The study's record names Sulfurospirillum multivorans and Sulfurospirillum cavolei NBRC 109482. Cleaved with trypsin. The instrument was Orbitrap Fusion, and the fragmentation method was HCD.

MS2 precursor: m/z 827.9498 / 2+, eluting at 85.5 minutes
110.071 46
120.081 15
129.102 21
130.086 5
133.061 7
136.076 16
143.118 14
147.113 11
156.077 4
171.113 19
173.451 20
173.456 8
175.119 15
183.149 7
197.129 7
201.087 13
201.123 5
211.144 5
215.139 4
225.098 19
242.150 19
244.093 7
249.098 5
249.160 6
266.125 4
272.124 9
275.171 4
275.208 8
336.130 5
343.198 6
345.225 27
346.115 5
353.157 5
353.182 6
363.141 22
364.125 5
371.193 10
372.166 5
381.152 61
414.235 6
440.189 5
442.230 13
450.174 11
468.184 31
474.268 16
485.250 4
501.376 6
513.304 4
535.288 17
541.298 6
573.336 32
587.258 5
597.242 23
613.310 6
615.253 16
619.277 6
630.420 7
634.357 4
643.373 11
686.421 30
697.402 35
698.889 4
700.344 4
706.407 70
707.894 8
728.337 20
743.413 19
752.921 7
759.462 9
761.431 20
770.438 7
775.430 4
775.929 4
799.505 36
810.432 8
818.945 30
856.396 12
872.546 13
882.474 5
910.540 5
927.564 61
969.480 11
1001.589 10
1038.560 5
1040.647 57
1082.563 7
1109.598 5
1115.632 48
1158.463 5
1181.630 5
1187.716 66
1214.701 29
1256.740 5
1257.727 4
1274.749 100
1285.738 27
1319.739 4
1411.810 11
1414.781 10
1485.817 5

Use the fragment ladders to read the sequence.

A neutral mass of 1653.885 Da follows from the precursor at m/z 827.9498 with charge 2+.

Take water plus a proton (19.018) as the start and read the y series from the C-terminus:
y1 175.119: +156.101 = R
y3 345.225: +170.106 = a gap that could be A + V, or G + L/I
y4 474.268: +129.043 = E
y5 573.336: +99.068 = V
y6 686.421: +113.085 = L/I
y7 799.505: +113.084 = L/I
y8 927.564: +128.059 = Q
y9 1040.647: +113.083 = L/I
y10 1187.716: +147.069 = F
y11 1274.749: +87.033 = S
y12 1411.810: +137.061 = H
Between the last y ion and the whole peptide (MH+): 243.08 = a gap that could be D + Q, or E + N, or G + W

b series, read from the N-terminus, starting from a proton (1.007):
b2 244.093: +243.086 = a gap that could be D + Q, or E + N, or G + W
b3 381.152: +137.059 = H
b4 468.184: +87.032 = S
b5 615.253: +147.069 = F
b6 728.337: +113.084 = L/I
b7 856.396: +128.059 = Q
b8 969.480: +113.084 = L/I
b9 1082.563: +113.083 = L/I
b10 1181.630: +99.067 = V

Partial sequence: (243.086 Da)HSFLQLLVE(170.106 Da)R. L = Leu or Ile.

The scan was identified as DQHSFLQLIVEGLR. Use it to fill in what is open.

Gap 243.086 -> DQ (243.086)
Gap 170.106 -> GL (170.106)
Its calculated mass is 1653.884 Da, and the precursor gives 1653.885.

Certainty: 99%
Peak identities:
mz,ion
110.071,immonium H
120.081,immonium F
175.119,y_1
225.098,int(HS)
244.093,b_2
266.125,int(QH)
345.225,y_3
353.157,a_3
363.141,b_3-H2O
364.125,b_3-NH3
372.166,int(HSF)
381.152,b_3
440.189,a_4
450.174,b_4-H2O
468.184,b_4
474.268,y_4
485.250,int(HSFL)
573.336,y_5
587.258,a_5
597.242,b_5-H2O
615.253,b_5
686.421,y_6
697.402,y_12-H2O^2+
700.344,a_6
706.407,y_12^2+
728.337,b_6
761.431,y_13-H2O^2+
770.438,y_13^2+
799.505,y_7
818.945,p-H2O^2+
856.396,b_7
910.540,y_8-NH3
927.564,y_8
969.480,b_8
1040.647,y_9
1082.563,b_9
1181.630,b_10
1187.716,y_10
1256.740,y_11-H2O
1257.727,y_11-NH3
1274.749,y_11
1411.810,y_12
Probable co-eluting peptide: GLAEAVNELEELLKK, charge 2, m/z 828.47; its peaks: y_1 147.113, b_2 171.113, b_3 242.150, y_2 275.208, b_4 371.193, b_5 442.230, y_4 501.376, b_6 541.298, y_5 630.420, y_6 759.462, y_7 872.546, y_8 1001.589, y_9 1115.632, y_10 1214.701, y_11 1285.738, y_12 1414.781, y_13 1485.817